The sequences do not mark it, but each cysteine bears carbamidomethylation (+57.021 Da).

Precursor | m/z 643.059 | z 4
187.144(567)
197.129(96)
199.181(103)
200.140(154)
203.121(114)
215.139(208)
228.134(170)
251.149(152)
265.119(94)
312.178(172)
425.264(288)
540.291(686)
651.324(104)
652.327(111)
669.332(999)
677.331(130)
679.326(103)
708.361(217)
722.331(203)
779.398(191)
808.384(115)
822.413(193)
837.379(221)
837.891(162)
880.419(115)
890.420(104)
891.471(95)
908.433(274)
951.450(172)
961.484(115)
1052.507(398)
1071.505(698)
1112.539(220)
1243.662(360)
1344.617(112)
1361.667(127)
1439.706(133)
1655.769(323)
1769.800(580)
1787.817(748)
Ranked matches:
1) EAQHQQWLDAHLTDNIEDLHR (0.99)
Modified residues: none; Formula: C110H165N35O37; Calculated monoisotopic mass: 2568.2106 Da; Cleavages seen: 10 of 20; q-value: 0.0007; Protein: Probable nicotinate-nucleotide adenylyltransferase (nadD, A0A7H8UJA9); Protein positions: 143-163; Residues the ladder does not order: E1-H4, W7-H11, T13-D14, H20-R21
Assigned peaks: 187.144 (internal LT-CO), 197.129 (internal LT-H2O), 200.140 (internal NI-CO), 215.139 (internal LT), 228.134 (internal NI), 251.149 (internal HL), 312.178 (y2), 425.264 (y3), 540.291 (y4), 651.324 (y5-H2O), 669.332 (y5), 708.361 (y12-H2O^2), 722.331 (b6), 822.413 (y14-H2O^2), 837.379 (b14^2), 1052.507 (y17^2), 1112.539 (y9), 1344.617 (b11), 1439.706 (b12-H2O), 1655.769 (b14-H2O), 1769.800 (b15-H2O), 1787.817 (b15)

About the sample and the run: organism=Enterobacter cloacae. The sample: strain: ATCC 23355; material: cell lysate; extract: streptavidin enrichment of click-labelled proteins. Peptides were produced with trypsin as the protease. Measured on Q Exactive Plus. Where isotope peaks gave a fragment's charge, it was converted to its singly charged m/z.